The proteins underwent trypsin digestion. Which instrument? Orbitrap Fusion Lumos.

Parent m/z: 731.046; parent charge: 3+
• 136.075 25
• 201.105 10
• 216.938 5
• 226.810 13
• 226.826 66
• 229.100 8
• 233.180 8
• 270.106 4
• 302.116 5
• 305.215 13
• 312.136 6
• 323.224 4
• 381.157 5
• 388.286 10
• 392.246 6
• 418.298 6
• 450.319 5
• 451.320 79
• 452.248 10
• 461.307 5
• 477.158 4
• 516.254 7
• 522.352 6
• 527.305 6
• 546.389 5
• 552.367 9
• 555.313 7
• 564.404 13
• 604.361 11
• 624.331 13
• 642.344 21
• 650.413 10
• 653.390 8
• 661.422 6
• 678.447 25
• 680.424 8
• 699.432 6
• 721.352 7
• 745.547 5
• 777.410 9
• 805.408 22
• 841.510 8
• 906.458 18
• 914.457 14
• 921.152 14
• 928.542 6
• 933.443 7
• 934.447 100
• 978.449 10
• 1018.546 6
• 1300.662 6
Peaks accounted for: 451.320: y1, 564.404: y2, 678.447: y3, 841.510: y4, 928.542: y5, 392.246: b1, 555.313: b2, 642.344: b3, 805.408: b4, 934.447: b5, 546.389: y2-H2O, 661.422: y3-NH3, 624.331: b3-H2O, 777.410: a4, 906.458: a5, 201.105: internal PM-CO, 229.100: internal PM, 136.075: Imm-Y, 305.215: tag ion
Rank 1: (+304.21)-SYSYEPMTSYNIK(+304.21) - very strong
PTMs: a TMTpro tag on the N-terminus and a TMTpro tag on K13
Intensity explained: 57%
Bonds covered: 10 of 12
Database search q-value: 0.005
Protein: Gliding motility protein (B9G79_07330, A0A1Z3N7G1)
Protein's organism: Bdellovibrio bacteriovorus
Measured neutral mass: 2190.116 Da
Residues whose order the peaks leave open: P6-T8